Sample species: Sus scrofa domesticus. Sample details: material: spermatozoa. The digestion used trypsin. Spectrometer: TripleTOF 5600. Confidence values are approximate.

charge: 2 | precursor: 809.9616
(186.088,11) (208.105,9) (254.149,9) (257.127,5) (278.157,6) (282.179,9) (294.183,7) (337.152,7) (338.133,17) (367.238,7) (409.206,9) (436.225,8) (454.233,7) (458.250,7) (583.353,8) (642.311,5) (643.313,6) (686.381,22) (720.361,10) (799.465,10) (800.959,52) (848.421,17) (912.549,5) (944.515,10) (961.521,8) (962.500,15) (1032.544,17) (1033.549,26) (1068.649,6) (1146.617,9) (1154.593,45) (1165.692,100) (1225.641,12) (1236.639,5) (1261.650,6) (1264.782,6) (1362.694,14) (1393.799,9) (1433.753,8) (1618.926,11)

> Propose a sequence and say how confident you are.
QPEVPGVILPTEALR
Estimated confidence: almost certain

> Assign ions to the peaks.
208.105 [b2-18], 254.149 [int(VPG)], 337.152 [b3-18], 338.133 [b3-17], 436.225 [b4-18], 454.233 [b4], 583.353 [y11^2+], 686.381 [y6], 799.465 [y7], 800.959 [p-18^2+], 912.549 [y8], 1068.649 [y10], 1165.692 [y11], 1264.782 [y12], 1393.799 [y13]

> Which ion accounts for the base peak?
m/z 1165.692 is due to y11, that is, the last 11 residues (PGVILPTEALR), charge 1+.